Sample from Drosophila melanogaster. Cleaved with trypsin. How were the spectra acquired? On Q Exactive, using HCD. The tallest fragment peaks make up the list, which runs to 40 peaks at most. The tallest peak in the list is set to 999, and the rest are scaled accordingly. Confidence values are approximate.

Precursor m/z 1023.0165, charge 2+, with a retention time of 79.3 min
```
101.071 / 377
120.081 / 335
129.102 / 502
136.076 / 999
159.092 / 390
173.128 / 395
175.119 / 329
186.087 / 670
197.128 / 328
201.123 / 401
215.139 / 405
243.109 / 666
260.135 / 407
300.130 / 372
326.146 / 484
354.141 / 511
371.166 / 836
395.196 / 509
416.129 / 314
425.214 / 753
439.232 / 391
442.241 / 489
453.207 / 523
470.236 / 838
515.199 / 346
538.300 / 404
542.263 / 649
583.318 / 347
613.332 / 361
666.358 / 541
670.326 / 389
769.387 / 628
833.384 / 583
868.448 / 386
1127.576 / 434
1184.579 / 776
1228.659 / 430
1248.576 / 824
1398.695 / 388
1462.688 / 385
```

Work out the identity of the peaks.
101.071 [a2]; 120.081 [imm F]; 129.102 [y1-H2O]; 136.076 [imm Y]; 186.087 [b3]; 197.128 [int. LT-H2O]; 215.139 [int. LT]; 243.109 [b4]; 300.130 [int. GGGQ]; 354.141 [b5-NH3]; 371.166 [b5]; 395.196 [y3]; 442.241 [a6]; 453.207 [b6-NH3]; 470.236 [b6]; 542.263 [y4]; 583.318 [b7]; 666.358 [b8-H2O]; 670.326 [y5]; 769.387 [y6-CH4SO]; 833.384 [y6]; 1184.579 [y10-CH4SO]; 1248.576 [y10]

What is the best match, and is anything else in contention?
AGGGQVLTIGQMVYQFM[+15.9949]TK (0.99)

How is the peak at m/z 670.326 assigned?
What appears at m/z 670.326 is y5, namely the last 5 residues (QFMTK), charge 1+.

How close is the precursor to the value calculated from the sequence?
Referenced to the computed m/z of 1023.0134, the error is +3.1 ppm.

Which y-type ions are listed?
y3, y4, y5, y6 and y10.